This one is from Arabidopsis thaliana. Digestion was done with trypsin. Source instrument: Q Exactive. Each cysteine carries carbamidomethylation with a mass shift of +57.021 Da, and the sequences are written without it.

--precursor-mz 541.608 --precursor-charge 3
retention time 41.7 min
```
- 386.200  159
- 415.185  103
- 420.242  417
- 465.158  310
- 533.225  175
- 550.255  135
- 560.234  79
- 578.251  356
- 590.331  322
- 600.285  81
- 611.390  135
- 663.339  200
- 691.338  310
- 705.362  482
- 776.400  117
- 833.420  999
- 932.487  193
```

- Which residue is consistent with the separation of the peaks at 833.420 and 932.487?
  The observed gap, 99.067, agrees with the residue mass of valine (V), 99.068.

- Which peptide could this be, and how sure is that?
  YEGDLLVGADGIWSK
Match probability: 99%

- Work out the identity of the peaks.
  - 415.185: internal-EGDL
- 465.158: b4
- 550.255: a5
- 560.234: b5-H2O
- 578.251: b5
- 590.331: y5
- 663.339: a6
- 691.338: b6
- 705.362: y6
- 776.400: y7
- 833.420: y8
- 932.487: y9